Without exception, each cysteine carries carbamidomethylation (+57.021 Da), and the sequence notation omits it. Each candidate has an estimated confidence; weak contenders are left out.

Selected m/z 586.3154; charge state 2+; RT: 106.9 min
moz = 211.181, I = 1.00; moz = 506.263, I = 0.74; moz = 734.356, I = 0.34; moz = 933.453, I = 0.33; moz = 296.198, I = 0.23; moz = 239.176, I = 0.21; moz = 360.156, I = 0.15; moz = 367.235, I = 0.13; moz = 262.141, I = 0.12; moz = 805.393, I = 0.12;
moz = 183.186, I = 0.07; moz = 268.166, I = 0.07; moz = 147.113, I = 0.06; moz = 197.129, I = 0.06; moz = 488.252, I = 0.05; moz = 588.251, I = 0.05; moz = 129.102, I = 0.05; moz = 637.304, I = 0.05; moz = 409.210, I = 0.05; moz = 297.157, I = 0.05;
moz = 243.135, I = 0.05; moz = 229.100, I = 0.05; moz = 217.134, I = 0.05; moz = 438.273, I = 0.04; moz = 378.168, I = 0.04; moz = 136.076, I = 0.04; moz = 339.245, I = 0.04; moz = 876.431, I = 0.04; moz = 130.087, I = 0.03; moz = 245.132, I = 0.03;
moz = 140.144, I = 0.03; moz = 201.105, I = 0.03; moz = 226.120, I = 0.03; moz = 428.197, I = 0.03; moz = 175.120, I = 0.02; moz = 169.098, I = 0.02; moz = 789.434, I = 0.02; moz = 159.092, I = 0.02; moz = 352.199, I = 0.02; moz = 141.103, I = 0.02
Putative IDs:
  [Delta:H(2)C(2)]-VLGAAPMPFDK [0.90]
Mass error: +4.7 ppm | Cleavages seen: 9 of 10 | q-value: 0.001 | Neutral mass: 1170.616 Da | Order not shown by the fragments: V1-L2
Explained peaks:
* 147.11 = y1
* 262.14 = y2
* 409.21 = y3
* 506.26 = y4
* 637.30 = y5
* 734.36 = y6
* 805.39 = y7
* 876.43 = y8
* 933.45 = y9
* 239.18 = b2
* 296.20 = b3
* 367.24 = b4
* 438.27 = b5
* 129.10 = y1-H2O
* 130.09 = y1-NH3
* 488.25 = y4-H2O
* 211.18 = a2
* 141.10 = internal AP-CO
* 169.10 = internal AP
* 201.11 = internal PM-CO
* 229.10 = internal PM
* 297.16 = internal GAAP
* 360.16 = internal PFD
* 588.25 = internal PMPFD

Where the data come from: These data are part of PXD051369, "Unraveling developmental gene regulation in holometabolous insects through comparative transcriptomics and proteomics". The sample was taken from Bombyx mori. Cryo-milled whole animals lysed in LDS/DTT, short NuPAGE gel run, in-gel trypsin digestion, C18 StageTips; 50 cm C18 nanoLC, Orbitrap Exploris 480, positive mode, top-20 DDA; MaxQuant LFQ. Recorded for this sample: material: whole animal; time: pupa, day 3 post-pupation; stage: pupa. Proteins were cut into peptides with trypsin. Measured on Orbitrap Exploris 480 (HCD).